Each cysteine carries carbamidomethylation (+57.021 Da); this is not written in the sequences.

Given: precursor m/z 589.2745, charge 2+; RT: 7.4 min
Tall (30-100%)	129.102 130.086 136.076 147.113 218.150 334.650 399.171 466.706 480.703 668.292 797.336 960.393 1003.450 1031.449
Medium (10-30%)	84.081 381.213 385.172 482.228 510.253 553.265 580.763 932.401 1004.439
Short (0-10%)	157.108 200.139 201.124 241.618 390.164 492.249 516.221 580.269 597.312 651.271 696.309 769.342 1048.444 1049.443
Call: RMGHADEYAK
Probability correct: 0.99
PTMs: none
Chemical formula: C49H76N16O16S
Mass error: -0.1 ppm
Share of listed intensity explained: 82%
Cleavages seen: 6 of 9
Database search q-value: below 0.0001
Protein match: 3-hydroxyacyl-CoA dehydrogenase (FRAAL3974, Q0RIQ1)
Protein positions: 199-208
Organism: Frankia alni
Precursor neutral mass: 1176.534 Da
Residues the ladder does not order: R1-H4
Peaks accounted for:
y1: 147.113
y2: 218.150
y3: 381.213
y4: 510.253
b4: 482.228
b5: 553.265
b6: 668.292
b6 2+: 334.650
b7: 797.336
b7 2+: 399.171
b8: 960.393
b8 2+: 480.703
b9 2+: 516.221
y1-H2O: 129.102
y1-NH3: 130.086
y2-H2O: 200.139
y2-NH3: 201.124
y4-H2O: 492.249
b6-NH3: 651.271
b7-H2O 2+: 390.164
a7: 769.342
a8: 932.401
p-H2O 2+: 580.269
p-NH3 2+: 580.763
K-NH3 immonium: 84.081
Y immonium: 136.076

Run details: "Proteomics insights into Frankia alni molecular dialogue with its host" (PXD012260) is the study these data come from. The biological material was derived from Frankia alni ACN14a. Sample details: strain: ACN14a. Proteolysis was carried out with trypsin. Data acquired on Q Exactive.